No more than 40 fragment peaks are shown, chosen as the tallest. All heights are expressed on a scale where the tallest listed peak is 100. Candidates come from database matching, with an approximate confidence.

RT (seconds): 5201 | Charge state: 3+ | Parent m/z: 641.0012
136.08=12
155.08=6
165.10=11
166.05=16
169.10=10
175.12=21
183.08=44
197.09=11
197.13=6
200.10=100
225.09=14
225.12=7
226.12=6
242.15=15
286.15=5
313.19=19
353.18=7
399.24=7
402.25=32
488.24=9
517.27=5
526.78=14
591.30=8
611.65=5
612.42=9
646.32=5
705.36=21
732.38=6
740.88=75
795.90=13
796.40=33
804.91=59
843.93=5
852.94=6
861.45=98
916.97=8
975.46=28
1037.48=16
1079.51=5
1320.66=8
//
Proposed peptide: AQLQAEVEHLREDNLR
P(correct): 99%
Mods: none; Molecular formula: C80H133N27O28; Monoisotopic mass: 1919.9813 Da; Precursor mass error: +0.2 ppm; Share of listed intensity explained: 73%; Bond coverage: 9 of 15; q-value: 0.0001; Protein's organism: Mus musculus; Order not fixed by the main ion series: A1-Q2, E6-V7, H9-E12, N14-L15
What each peak is: y1 (175.12); b2-NH3 (183.08); b2 (200.10); internal-QL (242.15); b3 (313.19); y3 (402.25); y4 (517.27); y8^2 (526.78); y9^2 (591.30); y11^2 (705.36); y12^2 (740.88); y13-H2O^2 (795.90); y13-NH3^2 (796.40); y13^2 (804.91); y14-NH3^2 (852.94); y14^2 (861.45); y15-NH3^2 (916.97)

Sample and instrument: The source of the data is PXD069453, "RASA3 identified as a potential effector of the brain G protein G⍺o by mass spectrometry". The sample comes from Mus musculus. Recorded for this sample: material: whole brain lysate immunoprecipitate; treatment: control IgG IP; extract: gel plug in-gel tryptic digest. Digestion: trypsin. Spectra from Q Exactive Plus, fragmentation method HCD.